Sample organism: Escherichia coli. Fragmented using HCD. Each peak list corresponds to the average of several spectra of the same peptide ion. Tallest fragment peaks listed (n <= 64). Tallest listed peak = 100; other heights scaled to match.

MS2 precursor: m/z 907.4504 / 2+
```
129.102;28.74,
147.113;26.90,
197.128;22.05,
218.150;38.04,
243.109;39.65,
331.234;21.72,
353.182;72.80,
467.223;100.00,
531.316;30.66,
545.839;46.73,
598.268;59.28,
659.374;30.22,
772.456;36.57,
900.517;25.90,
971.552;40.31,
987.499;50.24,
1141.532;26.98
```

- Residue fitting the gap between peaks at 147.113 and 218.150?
  gap=71.037; residue=alanine (A); residue mass=71.037

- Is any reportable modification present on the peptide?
  Yes, cyclisation to pyroglutamate on Q1.

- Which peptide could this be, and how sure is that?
  Q[Gln->pyro-Glu]LQNMNMAQLQAEIAK, probability 99%

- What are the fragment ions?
  y1-H2O 129.102 | y1 147.113 | a2 197.128 | y2 218.150 | int(QN) 243.109 | y3 331.234 | b3 353.182 | b4 467.223 | y5 531.316 | b5 598.268 | y6 659.374 | y7 772.456 | y8 900.517 | y9 971.552

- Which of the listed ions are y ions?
  y1, y2, y3, y5, y6, y7, y8 and y9.

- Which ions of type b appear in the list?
  b3, b4 and b5.